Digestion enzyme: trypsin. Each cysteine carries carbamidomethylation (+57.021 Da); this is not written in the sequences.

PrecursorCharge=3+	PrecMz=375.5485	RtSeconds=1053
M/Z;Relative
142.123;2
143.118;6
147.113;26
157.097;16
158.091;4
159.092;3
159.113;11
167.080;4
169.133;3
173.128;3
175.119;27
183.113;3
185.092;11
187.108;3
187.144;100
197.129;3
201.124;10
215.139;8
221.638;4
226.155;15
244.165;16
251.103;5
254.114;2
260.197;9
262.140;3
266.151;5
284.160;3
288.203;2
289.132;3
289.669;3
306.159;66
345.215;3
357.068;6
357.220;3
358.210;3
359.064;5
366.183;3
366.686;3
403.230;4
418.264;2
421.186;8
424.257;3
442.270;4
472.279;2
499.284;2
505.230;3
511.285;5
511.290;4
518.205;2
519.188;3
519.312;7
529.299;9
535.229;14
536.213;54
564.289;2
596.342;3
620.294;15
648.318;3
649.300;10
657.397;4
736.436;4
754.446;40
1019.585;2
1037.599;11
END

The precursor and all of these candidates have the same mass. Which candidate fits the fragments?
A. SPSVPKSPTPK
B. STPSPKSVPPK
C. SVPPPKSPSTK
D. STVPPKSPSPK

A fits best.

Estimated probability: 0.99
Marked peaks: 754.446 [y7], 147.113 [y1], 244.165 [y2], 157.097 [a2], 226.155 [y2-H2O], 185.092 [b2], 1037.599 [y10], 529.299 [y5], 519.312 [y10(2+)], 266.151 [internal PSV-H2O], 167.080 [b2-H2O], 511.290 [y5-H2O], 442.270 [y4], 736.436 [y7-H2O], 657.397 [y6], 221.638 [y4(2+)], 424.257 [y4-H2O], 289.669 [b6-H2O(2+)], 284.160 [internal PSV], 596.342 [b6], 345.215 [y3], 254.114 [b3-H2O], 1019.585 [y10-H2O]